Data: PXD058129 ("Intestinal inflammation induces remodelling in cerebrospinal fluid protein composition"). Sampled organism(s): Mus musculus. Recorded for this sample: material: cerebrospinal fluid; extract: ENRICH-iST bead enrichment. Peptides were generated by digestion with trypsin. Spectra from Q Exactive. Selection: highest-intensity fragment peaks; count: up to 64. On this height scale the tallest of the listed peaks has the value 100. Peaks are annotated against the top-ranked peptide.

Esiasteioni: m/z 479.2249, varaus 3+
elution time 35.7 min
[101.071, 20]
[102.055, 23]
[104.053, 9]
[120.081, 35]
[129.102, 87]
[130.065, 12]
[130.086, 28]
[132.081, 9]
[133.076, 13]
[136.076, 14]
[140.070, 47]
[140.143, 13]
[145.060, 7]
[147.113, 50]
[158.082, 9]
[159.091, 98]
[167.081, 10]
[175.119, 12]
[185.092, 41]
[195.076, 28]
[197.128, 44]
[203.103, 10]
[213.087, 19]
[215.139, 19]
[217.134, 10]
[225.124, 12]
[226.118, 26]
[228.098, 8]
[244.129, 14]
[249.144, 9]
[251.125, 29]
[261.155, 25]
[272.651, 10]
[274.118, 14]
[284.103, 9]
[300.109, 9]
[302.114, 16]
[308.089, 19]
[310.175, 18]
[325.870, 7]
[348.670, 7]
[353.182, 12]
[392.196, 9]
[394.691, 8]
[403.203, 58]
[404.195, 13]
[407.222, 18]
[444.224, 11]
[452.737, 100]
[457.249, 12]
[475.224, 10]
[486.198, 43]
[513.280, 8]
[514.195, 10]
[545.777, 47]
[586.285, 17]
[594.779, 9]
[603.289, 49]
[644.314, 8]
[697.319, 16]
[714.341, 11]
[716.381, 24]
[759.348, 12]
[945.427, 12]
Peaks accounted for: immonium Q 101.071, a1 102.055, immonium M 104.053, y1-H2O 129.102, y1-NH3 130.086, y1 147.113, immonium W 159.091, a2 203.103, b2-H2O 213.087, y2-NH3 244.129, y2 261.155, internal-DW-CO 274.118, internal-DW 302.114, y3 392.196, y6-NH3 2+ 394.691, y6 2+ 403.203, y7-NH3 2+ 444.224, y7 2+ 452.737, internal-VRQE 513.280, b4-H2O 514.195, y8 2+ 545.777, y9-NH3 2+ 594.779, y9 2+ 603.289
Sequence: ETDWVRQEMNK, probability 99%
Monoisotopic mass: 1434.6562 Da
Intensity explained: 51%
Cleavages seen: 7 of 10
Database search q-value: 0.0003